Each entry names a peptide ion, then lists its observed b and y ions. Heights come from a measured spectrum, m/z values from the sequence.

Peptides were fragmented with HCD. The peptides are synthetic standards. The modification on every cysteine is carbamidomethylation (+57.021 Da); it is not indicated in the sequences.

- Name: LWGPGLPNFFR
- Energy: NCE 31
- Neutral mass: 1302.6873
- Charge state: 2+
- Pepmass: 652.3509
# Ion m/z|rel_int|ion
175.1190|7|y1
300.1707|17|b2
357.1921|5|b3
474.2585|16|y8^2
502.7693|6|y9^2
511.2664|4|b5
595.8089|4|y10^2
680.3515|77|y5
793.4355|5|y6
850.4570|10|y7
947.5098|25|y8
1004.5312|100|y9
1190.6106|3|y10
//

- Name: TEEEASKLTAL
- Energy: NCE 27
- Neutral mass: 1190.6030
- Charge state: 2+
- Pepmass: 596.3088
# Ion m/z|rel_int|ion
132.1019|23|y1
203.1390|33|y2
231.0975|100|b2
304.1867|5|y3
360.1401|27|b3
489.1827|15|b4
495.2429|7|b9^2
545.3657|9|y5
560.2198|5|b5
632.3978|28|y6
647.2519|7|b6
703.4349|40|y7
832.4775|40|y8
888.4309|12|b8
961.5201|86|y9
989.4786|24|b9
1060.5157|17|b10
//

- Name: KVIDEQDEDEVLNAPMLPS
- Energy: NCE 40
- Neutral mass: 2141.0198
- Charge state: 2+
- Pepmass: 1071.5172
# Ion m/z|rel_int|ion
203.1026|100|y2
228.1707|4|b2
316.1867|10|y3
341.2547|12|b3
456.2816|8|b4
536.7433|2|b9^2
544.2800|3|y5
585.3243|7|b5
601.2646|6|b10^2
650.7988|1|b11^2
713.3828|6|b6
799.8809|4|b14^2
828.4098|8|b7
957.4524|5|b8
1072.4794|10|b9
1201.5219|17|b10
1300.5903|8|b11
1413.6744|1|b12
//

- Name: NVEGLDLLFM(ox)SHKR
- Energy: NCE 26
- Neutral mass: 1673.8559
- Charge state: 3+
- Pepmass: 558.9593
# Ion m/z|rel_int|ion
175.1190|3|y1
214.1186|17|b2
303.2139|1|y2
343.1612|4|b3
411.2080|1|y6^2
440.2728|1|y3
467.7500|2|y7^2
513.2667|1|b5
524.2921|6|y8^2
527.3049|1|y4
581.8055|7|y9^2
638.3475|3|y10^2
666.8583|32|y11^2
674.3403|2|y5
731.3796|100|y12^2
780.9138|3|y13^2
821.4087|5|y6
854.4618|1|b8
934.4927|3|y7
1047.5768|1|y8
1162.6038|1|y9
//

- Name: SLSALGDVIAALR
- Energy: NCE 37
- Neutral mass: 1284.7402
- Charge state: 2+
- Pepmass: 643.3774
# Ion m/z|rel_int|ion
175.1190|18|y1
201.1234|42|b2
288.1554|16|b3
288.2030|4|y2
359.1925|8|b4
359.2401|6|y3
430.2773|16|y4
464.2847|1|y9^2
472.2766|2|b5
543.3613|22|y5
642.4297|41|y6
644.3250|1|b7
757.4567|17|y7
814.4781|100|y8
927.5622|36|y9
998.5993|16|y10
1085.6313|34|y11
//